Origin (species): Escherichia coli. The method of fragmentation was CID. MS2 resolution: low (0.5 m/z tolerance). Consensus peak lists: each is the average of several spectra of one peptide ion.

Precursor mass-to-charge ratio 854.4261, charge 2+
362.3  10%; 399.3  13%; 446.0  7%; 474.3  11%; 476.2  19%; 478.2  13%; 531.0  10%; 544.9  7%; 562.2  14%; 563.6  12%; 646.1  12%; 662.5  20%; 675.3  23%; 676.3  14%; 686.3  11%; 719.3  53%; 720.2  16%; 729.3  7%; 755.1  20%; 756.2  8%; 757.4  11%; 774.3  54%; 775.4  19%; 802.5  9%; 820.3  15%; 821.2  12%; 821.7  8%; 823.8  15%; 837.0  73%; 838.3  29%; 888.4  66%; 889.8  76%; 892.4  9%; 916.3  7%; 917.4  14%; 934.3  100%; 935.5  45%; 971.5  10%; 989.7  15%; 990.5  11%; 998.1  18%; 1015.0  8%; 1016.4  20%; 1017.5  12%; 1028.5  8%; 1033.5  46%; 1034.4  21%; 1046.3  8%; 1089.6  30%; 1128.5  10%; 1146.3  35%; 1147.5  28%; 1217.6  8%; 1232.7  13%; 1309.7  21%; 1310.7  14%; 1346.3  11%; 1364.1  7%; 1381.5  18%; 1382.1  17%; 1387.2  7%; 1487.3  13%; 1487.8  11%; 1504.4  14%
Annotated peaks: {"362.3": "y4", "399.3": "b5", "476.2": "y5", "562.2": "b6", "662.5": "y6", "675.3": "b7", "719.3": "y7", "720.2": "y7 isotope", "755.1": "y14++", "757.4": "b8-NH3", "774.3": "b8", "775.4": "b8 isotope", "820.3": "y8", "888.4": "b9", "916.3": "y9-H2O", "917.4": "y9-NH3", "934.3": "y9", "971.5": "b10-H2O", "1016.4": "y10-NH3", "1017.5": "y10-NH3 isotope", "1028.5": "b11-H2O", "1033.5": "y10", "1034.4": "y10 isotope", "1046.3": "b11", "1128.5": "y11-H2O", "1146.3": "y11", "1147.5": "y11 isotope", "1232.7": "b12", "1309.7": "y12", "1310.7": "y12 isotope"}
Plausible peptides:
#1 AGAQAYLVNTGWNGTGK	99%
Chemical formula: C75H114N22O24; Bonds covered: 10 of 16